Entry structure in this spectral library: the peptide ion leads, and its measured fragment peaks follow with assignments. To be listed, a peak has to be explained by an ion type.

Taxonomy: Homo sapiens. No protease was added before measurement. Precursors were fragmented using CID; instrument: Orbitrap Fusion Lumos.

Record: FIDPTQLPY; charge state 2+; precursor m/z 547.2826
233.1650, 13 a2
261.1588, 15 b2
279.1335, 59 y2
376.1850, 20 b3
392.2173, 82 y3
702.3456, 100 b6
815.4300, 84 b7
Chance of being right: 0.98

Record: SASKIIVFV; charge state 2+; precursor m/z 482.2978
247.1438, 12 y2-18
265.1542, 78 y2
364.2227, 28 y3
414.7513, 14 b8-18^2+
423.7570, 41 b8^2+
600.3718, 44 b6
681.4284, 17 b7-18
699.4395, 100 b7
805.5186, 34 y7
846.5075, 69 b8
Chance of being right: 0.99

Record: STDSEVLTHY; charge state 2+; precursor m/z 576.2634
182.0810, 32 y1
319.1398, 13 y2
420.1869, 34 y3
476.7216, 22 b9-18^2+
485.7255, 25 b9^2+
533.2708, 56 y4
601.2455, 19 b6-18
619.2561, 17 b6
632.3398, 43 y5
732.3403, 20 b7
848.4134, 16 y7
963.4405, 56 y8
970.4385, 100 b9
Chance of being right: 0.99